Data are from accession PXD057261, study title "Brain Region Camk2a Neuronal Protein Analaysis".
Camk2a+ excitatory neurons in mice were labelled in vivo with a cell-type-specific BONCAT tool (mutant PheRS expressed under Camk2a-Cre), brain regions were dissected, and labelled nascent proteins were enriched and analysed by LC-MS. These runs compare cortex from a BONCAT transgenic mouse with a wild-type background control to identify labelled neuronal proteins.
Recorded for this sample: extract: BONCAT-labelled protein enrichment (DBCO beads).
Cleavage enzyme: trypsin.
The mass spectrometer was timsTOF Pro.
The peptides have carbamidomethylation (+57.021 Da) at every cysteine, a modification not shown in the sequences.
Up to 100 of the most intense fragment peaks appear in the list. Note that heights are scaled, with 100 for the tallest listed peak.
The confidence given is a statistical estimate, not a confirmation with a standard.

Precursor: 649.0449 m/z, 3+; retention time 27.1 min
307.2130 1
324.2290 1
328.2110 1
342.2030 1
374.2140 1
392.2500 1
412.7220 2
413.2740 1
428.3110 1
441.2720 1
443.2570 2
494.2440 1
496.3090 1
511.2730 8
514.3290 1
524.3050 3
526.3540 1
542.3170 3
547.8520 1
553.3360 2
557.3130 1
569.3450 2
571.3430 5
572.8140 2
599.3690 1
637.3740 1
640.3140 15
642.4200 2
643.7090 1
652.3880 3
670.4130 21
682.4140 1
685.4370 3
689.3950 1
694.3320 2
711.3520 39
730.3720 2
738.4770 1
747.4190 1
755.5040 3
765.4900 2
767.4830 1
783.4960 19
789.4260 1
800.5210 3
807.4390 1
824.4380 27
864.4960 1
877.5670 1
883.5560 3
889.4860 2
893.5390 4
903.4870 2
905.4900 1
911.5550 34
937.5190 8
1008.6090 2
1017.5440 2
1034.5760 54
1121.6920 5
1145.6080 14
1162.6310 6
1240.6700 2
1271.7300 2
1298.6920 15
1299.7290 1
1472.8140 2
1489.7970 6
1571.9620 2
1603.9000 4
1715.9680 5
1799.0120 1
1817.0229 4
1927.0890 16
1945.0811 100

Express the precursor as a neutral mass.
It is 1944.113 Da, since (m/z − 1.00728) × 3 gives that value.

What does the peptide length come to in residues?
Length: 17 residues.

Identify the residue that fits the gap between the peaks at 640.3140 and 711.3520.
The step is 71.0380; alanine (A) has residue mass 71.0371 and matches it.

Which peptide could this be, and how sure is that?
KTLIDVLQPLIAEHQAR
Confidence: 0.99

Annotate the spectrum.
1034.5760 = y9 | 711.3520 = y6 | 911.5550 = b8 | 824.4380 = y7 | 670.4130 = b6 | 783.4960 = b7 | 640.3140 = y5 | 1145.6080 = y10-NH3 | 937.5190 = y8 | 511.2730 = y4 | 1162.6310 = y10 | 1489.7970 = y13 | 571.3430 = b5 | 1121.6920 = b10 | 1715.9680 = y15 | 1817.0229 = y16 | 893.5390 = b8-H2O | 883.5560 = a8 | 755.5040 = a7 | 524.3050 = internal PLIAE | 1008.6090 = b9 | 765.4900 = b7-H2O | 1017.5440 = y9-NH3 | 642.4200 = a6 | 694.3320 = y6-NH3 | 553.3360 = b5-H2O | 412.7220 = y7^2+ | 572.8140 = y10-H2O^2+ | 392.2500 = b7^2+ | 324.2290 = internal PLI | 441.2720 = internal LIDV | 494.2440 = y4-NH3 | 1799.0120 = y16-H2O | 374.2140 = y3 | 342.2030 = internal LID

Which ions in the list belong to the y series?
y3, y4, y5, y6, y7, y8, y9, y10, y13, y15 and y16.

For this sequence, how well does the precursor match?
From the calculated m/z, 649.0458, an error of -1.4 ppm follows.

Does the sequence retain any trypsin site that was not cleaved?
Yes, 1: after K1.